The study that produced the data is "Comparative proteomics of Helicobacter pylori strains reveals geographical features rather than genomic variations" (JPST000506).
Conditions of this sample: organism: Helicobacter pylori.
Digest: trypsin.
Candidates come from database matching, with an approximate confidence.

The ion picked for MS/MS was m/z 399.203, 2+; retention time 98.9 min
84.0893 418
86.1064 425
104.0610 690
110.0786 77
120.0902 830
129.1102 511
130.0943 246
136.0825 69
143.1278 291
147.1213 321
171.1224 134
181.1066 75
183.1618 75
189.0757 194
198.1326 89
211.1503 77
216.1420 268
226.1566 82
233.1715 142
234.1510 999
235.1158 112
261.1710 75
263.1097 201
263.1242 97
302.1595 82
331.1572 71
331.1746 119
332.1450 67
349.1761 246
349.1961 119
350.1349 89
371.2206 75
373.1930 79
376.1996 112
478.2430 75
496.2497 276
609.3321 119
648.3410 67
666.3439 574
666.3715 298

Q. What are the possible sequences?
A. {"MGLFDSK": "95%"}

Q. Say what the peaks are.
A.
y6 666.34
y4 496.25
y3 349.18
y5 609.33
y3-H2O 331.16
y6-H2O 648.34
y3-NH3 332.15

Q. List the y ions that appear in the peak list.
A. y3, y4, y5 and y6.

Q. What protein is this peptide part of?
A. Cell shape-determining protein MreB (mreB, A0A2A6WC03, Helicobacter pylori), residues 44 to 50.

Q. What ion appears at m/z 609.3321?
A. m/z 609.3321 represents y5, namely the last 5 residues (LFDSK), charge 1+.